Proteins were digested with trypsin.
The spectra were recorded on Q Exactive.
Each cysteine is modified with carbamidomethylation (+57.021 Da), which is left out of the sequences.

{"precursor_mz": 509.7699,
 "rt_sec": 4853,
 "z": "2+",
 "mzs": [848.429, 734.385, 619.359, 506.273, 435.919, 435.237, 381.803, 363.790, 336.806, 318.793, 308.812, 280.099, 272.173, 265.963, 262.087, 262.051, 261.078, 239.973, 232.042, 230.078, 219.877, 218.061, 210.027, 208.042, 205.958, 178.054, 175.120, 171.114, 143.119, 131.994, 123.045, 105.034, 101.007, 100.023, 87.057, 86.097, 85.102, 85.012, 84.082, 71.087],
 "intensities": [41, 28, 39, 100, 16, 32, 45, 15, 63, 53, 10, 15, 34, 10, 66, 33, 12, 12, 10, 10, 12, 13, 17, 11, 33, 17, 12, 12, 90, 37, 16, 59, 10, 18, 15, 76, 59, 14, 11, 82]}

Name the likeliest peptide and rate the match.
GLNDLAYPR (near certain, 99%)

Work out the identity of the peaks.
imm(L/I) (86.097), imm(N) (87.057), a2 (143.119), b2 (171.114), y1 (175.120), y2 (272.173), y3 (435.237), y4 (506.273), y5 (619.359), y6 (734.385), y7 (848.429)

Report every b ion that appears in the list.
b2.

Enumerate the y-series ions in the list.
y1, y2, y3, y4, y5, y6 and y7.